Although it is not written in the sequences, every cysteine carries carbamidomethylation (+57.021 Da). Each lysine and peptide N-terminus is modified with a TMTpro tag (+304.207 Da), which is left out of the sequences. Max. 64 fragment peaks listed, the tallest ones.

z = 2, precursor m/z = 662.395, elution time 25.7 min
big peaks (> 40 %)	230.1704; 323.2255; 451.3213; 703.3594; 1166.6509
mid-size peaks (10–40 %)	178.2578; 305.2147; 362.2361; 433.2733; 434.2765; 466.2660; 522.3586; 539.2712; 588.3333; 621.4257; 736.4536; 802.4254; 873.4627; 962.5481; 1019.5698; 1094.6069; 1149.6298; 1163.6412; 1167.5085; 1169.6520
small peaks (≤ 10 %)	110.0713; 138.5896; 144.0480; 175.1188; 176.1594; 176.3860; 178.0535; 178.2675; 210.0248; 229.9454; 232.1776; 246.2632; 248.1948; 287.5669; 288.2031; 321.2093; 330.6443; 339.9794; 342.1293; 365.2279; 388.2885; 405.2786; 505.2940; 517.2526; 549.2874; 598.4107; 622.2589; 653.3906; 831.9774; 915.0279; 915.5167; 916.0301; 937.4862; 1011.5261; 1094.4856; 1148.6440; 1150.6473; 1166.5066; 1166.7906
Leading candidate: GPEDVAK
Confidence in the match: 0.99
Share of listed intensity explained: 36%
Cleavages seen: 5 of 6
Species: Mus musculus
Neutral mass: 1322.775 Da
Order not fixed by the main ion series: P2-E3
Annotation: intact tag = 305.2147 | PED internal = 342.1293 | b1 = 362.2361 | y1 = 451.3213 | y2 = 522.3586 | b3 = 588.3333 | y3 = 621.4257 | precursor-H2O(2+) = 653.3906 | b4 = 703.3594 | y4 = 736.4536 | b5 = 802.4254 | b6 = 873.4627 | y6 = 962.5481

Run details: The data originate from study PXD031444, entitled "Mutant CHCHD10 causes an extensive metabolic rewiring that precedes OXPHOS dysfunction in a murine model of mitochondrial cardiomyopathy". Sample: Mus musculus. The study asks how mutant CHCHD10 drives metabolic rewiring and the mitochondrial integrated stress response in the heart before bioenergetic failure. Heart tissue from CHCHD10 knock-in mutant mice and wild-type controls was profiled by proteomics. The sample: material: heart. Protease for the digest: trypsin. Mass spectrometer: Orbitrap Fusion Lumos. Fragmentation method: HCD.